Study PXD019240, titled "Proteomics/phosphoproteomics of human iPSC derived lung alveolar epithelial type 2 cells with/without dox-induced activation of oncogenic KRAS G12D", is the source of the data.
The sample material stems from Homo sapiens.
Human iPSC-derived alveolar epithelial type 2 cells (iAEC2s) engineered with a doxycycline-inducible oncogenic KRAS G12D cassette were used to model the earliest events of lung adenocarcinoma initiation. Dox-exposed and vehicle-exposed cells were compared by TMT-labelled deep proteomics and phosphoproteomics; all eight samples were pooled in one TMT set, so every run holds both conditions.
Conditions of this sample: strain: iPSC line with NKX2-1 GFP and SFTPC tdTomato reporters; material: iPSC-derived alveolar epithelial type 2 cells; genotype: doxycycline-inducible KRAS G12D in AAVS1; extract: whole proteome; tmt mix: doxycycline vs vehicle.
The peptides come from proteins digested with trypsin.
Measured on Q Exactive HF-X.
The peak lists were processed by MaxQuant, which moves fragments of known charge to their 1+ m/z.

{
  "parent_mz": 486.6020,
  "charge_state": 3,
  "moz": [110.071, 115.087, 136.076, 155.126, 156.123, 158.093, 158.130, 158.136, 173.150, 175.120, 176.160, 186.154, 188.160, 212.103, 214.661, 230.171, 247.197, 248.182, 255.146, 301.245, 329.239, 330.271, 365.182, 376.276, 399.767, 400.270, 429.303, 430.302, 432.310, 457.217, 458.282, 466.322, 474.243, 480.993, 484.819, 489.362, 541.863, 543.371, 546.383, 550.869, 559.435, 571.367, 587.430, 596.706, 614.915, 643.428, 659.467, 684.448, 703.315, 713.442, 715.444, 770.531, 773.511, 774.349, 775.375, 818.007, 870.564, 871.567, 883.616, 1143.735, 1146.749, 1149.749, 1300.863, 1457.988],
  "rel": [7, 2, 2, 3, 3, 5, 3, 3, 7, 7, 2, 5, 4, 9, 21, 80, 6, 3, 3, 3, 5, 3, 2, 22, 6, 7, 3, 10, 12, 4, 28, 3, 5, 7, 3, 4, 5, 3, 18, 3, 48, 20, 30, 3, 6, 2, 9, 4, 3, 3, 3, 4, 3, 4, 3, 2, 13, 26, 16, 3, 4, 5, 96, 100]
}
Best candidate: [+229.1629]-VEIIANDQGNR - more likely than not; [+229.1629]-VEILANDQGNR - less likely
The sequence fits with Ile and with Leu.
Measured neutral mass: 1456.784 Da
Ion assignments (first sequence):
y1-NH3 158.093
y1 175.120
intact tag 230.171
a1 301.245
b1 329.239
y4-NH3 457.217
b2 458.282
y4 474.243
a3 543.371
b3 571.367
b4 684.448
y6 703.315
y7 774.349